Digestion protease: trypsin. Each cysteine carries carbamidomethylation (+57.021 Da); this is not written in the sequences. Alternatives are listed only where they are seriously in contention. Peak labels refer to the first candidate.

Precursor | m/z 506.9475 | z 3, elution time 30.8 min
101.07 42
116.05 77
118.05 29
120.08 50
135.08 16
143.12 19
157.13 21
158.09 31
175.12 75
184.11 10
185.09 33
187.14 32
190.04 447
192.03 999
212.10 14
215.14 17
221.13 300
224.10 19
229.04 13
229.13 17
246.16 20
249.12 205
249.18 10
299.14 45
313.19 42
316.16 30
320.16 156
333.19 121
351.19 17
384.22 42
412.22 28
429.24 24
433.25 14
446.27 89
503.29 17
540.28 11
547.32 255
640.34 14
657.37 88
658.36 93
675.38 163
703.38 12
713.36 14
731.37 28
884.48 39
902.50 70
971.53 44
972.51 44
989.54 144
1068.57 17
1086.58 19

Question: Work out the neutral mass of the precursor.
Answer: The value is 1517.821 Da, the product of (m/z − 1.00728) and 3.

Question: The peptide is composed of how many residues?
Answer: Number of residues: 15.

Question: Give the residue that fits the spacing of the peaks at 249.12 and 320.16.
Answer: The spacing of 71.04 matches alanine (A), whose residue mass is 71.04.

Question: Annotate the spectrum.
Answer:
175.12 y1 +R
246.16 y2 +A
333.19 y3 +S
446.27 y4 +L
547.32 y5 +T
675.38 y6 +Q
902.50 y9 +GGL
989.54 y10 +S
1086.58 y11 +P
249.12 b2 +TF
320.16 b3 +A
433.25 b4 +L
731.37 b8
972.51 b10 +LQ
158.09 y1-NH3
229.13 y2-NH3
316.16 y3-NH3
429.24 y4-NH3
657.37 y6-H2O
658.36 y6-NH3
884.48 y9-H2O
971.53 y10-H2O
1068.57 y11-H2O
713.36 b8-H2O
221.13 a2
703.38 a8
185.09 internal-PS
187.14 internal-TL-CO
215.14 internal-TL
299.14 internal-PSGG
412.22 internal-PSGGL
540.28 internal-PSGGLQ
101.07 Q immonium
120.08 F immonium

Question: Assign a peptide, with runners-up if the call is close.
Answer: TFALPSGGLQTLSAR
ID confidence: near certain